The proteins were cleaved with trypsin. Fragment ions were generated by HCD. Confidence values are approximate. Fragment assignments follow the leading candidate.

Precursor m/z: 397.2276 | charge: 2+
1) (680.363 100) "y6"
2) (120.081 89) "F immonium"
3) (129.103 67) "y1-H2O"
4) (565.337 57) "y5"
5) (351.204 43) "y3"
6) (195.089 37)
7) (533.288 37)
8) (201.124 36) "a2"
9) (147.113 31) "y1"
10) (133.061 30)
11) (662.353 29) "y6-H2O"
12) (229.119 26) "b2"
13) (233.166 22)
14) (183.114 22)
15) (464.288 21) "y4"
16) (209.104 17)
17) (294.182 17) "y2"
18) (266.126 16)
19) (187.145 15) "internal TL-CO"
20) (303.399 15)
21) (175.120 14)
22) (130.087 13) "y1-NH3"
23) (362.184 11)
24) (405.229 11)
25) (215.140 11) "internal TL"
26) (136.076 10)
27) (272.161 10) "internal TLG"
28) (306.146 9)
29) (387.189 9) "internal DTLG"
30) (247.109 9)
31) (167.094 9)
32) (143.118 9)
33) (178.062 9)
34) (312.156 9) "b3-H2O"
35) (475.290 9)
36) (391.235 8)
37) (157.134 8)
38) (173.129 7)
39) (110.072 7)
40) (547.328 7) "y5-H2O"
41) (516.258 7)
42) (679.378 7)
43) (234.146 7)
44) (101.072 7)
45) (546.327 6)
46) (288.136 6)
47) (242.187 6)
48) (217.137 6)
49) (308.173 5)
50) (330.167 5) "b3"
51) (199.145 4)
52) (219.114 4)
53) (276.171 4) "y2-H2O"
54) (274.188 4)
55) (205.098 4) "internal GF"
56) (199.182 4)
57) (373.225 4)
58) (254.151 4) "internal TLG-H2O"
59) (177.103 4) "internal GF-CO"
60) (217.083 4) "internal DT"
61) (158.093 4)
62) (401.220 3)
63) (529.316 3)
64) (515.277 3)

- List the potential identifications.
  LDTLGFK, confident

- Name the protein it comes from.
  Glycine cleavage system P protein (Gldc, Q9VH09), residues 53 to 59.

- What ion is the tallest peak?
  m/z 680.363 represents y6, namely the last 6 residues (DTLGFK), charge 1+.

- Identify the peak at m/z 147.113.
  m/z 147.113, ion y1, the last residue (K), charge 1+.